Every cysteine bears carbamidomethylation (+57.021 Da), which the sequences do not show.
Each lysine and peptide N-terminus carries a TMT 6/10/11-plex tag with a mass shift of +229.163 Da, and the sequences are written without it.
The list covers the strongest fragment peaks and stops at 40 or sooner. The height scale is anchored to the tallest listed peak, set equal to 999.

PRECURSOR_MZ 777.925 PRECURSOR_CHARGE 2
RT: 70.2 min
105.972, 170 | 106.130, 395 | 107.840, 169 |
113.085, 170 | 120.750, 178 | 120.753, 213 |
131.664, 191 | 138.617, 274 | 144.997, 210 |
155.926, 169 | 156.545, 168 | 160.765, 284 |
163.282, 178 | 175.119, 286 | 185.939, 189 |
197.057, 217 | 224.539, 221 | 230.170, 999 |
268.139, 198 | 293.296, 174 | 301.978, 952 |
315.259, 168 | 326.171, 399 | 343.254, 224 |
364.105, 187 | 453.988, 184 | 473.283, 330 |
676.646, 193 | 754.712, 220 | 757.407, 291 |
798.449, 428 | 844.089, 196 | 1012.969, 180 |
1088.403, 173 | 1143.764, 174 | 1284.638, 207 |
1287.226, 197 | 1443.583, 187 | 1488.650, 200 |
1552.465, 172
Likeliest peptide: IGQNDPLDAVQR
Probability: 90%
Calculated monoisotopic mass: 1553.8365 Da; Bond coverage: 4 of 11; Protein: RE61424p (Dmel\CG1888, Q7JWH6); Residues: 254-265; Species: Drosophila melanogaster; Order not fixed by the main ion series: G2-D5, P6-D8, A9-Q11
Peak annotations: 175.12 y1, 230.17 intact tag, 315.26 a1, 343.25 b1, 473.28 y4, 757.41 b5, 798.45 y7

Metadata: Species: Drosophila melanogaster. Sample conditions: material: whole embryos; time: 3-5 h after egg laying (post-MZT); extract: iPOND streptavidin pull-down of EdU-labelled nascent chromatin; multiplexed conditions: EdU pulse and thymidine chase replicates. Protein cleavage by trypsin. Spectra were acquired by HCD fragmentation.